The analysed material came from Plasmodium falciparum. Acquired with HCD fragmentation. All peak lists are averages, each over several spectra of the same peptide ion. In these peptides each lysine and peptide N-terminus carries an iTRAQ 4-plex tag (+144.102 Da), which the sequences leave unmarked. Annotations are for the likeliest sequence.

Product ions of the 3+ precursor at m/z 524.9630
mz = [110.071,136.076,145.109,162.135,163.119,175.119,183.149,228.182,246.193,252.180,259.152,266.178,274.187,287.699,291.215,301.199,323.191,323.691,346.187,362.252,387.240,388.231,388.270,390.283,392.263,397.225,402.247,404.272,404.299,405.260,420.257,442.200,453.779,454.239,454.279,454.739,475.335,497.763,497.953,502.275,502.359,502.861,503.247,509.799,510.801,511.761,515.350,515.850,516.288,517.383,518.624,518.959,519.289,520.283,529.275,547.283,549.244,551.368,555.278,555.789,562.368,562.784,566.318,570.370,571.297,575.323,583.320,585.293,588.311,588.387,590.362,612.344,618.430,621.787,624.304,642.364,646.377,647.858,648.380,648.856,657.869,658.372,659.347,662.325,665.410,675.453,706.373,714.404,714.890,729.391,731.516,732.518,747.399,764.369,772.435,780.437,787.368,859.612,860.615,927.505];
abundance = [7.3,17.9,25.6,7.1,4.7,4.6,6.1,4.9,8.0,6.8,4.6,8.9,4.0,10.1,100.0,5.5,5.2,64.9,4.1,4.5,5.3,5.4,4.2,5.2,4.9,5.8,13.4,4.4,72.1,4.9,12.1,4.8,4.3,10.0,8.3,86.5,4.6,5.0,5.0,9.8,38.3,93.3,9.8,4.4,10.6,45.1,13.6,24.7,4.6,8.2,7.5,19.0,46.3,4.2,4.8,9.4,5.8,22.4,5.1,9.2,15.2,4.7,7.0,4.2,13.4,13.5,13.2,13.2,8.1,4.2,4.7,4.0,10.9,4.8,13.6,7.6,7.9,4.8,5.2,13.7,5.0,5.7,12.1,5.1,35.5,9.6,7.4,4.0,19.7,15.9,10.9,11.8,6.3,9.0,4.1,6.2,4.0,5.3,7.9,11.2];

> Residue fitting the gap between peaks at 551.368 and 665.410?
The difference is 114.042, which corresponds to asparagine (N), residue mass 114.043.

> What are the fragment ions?
y1 +K at 291.215, y2 +L at 404.299, y3 +F at 551.368, y4 +N at 665.410, y5 +D at 780.437, y6 +F at 927.505, y8^2 +KD at 657.869, b1 +N at 259.152, b2^2 +K at 266.178, b3 +D at 646.377, b3^2 at 323.691, b4^2 +F at 397.225, b5^2 +D at 454.739, b6^2 +N at 511.761, b7^2 +F at 585.293, y1-NH3 at 274.187, y4-NH3 at 648.380, y8-H2O^2 at 648.856, b6-NH3^2 at 503.247, p-H2O^3 at 518.959, p-NH3^3 at 519.289, KD internal at 388.231, intact tag at 145.109, y8^2 isotope at 658.372

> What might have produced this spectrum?
  NKDFDNFLK, 99%